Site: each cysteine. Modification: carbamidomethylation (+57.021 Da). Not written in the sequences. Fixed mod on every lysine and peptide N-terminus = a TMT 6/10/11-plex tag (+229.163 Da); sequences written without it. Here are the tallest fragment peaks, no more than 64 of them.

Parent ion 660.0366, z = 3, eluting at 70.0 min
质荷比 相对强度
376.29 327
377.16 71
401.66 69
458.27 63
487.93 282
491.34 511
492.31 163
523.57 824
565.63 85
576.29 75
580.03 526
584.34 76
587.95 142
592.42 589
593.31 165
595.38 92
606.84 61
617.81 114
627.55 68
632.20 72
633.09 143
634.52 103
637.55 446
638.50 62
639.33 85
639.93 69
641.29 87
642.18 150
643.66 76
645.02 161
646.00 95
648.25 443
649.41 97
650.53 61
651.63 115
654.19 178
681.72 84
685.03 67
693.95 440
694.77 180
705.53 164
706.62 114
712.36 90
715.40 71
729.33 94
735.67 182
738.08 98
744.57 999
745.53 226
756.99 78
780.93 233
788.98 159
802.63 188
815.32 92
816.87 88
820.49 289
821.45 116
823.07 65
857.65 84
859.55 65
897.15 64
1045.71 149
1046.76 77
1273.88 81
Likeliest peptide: GALLQM[+15.9949]DAIDLTDK
Reliability: confident
Modified residues: oxidation on M6
Formula: C80[13C]8H150N18[15N]2O28S
Monoisotopic mass: 1977.0858 Da
Share of listed intensity explained: 60%
Bonds covered: 10 of 13
Source protein: Apoptosis-associated speck-like protein containing a CARD (Pycard, Q9EPB4)
Protein positions: 42-55
Protein's organism: Mus musculus
Order taken from the database: G1-L4
What each peak is: 376.29 is y1, 377.16 is y1 iso1, 487.93 is b7++, 491.34 is y2, 492.31 is y2 iso1, 523.57 is b8++, 580.03 is b9++, 584.34 is b4, 592.42 is y3, 593.31 is y3 iso1, 637.55 is b10++, 654.19 is precursor-H2O+++, 685.03 is b11-H2O++, 693.95 is b11++, 705.53 is y4, 712.36 is b5, 735.67 is b12-H2O++, 744.57 is b12++, 820.49 is y5, 821.45 is y5 iso1, 859.55 is b6, 1045.71 is b8, 1046.76 is b8 iso1

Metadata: Species in the dataset: Homo sapiens and Mus musculus. Sample details: material: sorted blood reticulocytes; method: TMT multiplexed, SPS-MS3 with FAIMS; fraction: BPRP fraction 09. Digestion: trypsin. The fragmentation method was CID. The fragment scans are low resolution (about ±0.5 m/z).